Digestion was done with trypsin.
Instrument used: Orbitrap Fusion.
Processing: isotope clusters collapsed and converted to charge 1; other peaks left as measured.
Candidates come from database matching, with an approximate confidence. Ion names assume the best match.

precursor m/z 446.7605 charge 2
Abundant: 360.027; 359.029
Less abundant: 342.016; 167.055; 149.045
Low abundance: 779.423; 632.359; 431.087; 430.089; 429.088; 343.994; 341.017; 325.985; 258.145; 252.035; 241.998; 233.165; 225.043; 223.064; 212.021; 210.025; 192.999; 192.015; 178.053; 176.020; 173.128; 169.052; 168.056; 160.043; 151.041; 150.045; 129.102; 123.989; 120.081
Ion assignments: 120.081 is immonium F | 129.102 is y1-H2O | 233.165 is a2 | 258.145 is y2-H2O | 632.359 is y6 | 779.423 is y7
Best match: IFSLGVEK [very likely]
Modifications: none | Chemical formula: C42H69N9O12 | Calculated monoisotopic mass: 891.5066 Da | Explained intensity: 4% | Measured neutral mass: 891.506 Da | Order not shown by the fragments: S3-K8